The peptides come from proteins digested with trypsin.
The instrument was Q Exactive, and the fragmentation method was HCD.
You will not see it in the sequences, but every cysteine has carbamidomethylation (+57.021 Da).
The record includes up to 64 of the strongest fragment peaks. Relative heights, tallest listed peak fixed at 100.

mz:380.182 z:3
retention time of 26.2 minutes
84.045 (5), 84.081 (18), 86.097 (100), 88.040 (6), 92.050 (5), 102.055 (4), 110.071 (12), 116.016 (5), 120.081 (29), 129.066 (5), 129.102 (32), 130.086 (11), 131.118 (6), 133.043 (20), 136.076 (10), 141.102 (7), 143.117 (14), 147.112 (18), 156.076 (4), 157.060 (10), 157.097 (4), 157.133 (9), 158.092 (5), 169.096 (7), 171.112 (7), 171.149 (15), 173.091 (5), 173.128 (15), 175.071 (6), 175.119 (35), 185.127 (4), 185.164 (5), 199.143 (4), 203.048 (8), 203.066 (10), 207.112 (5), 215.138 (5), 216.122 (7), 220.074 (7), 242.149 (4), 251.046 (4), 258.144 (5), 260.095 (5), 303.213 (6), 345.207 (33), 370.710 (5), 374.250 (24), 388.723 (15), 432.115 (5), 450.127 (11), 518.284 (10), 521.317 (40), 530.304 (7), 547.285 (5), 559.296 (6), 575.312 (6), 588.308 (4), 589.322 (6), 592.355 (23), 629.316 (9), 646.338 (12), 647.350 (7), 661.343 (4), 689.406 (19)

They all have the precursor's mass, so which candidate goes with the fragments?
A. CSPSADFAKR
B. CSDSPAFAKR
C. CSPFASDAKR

Candidate B. For the b and y ions, the match counts are 4 for A, 9 for B and 4 for C.

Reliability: 0.99
Labelled peaks:
immonium K-17 84.081
immonium D 88.040
immonium F 120.081
a1 133.043
y1-17 158.092
y1 175.119
a2 220.074
y2 303.213
y6^2 345.207
y3 374.250
y7^2 388.723
b4-18 432.115
b4 450.127
y4 521.317
y5 592.355
y6 689.406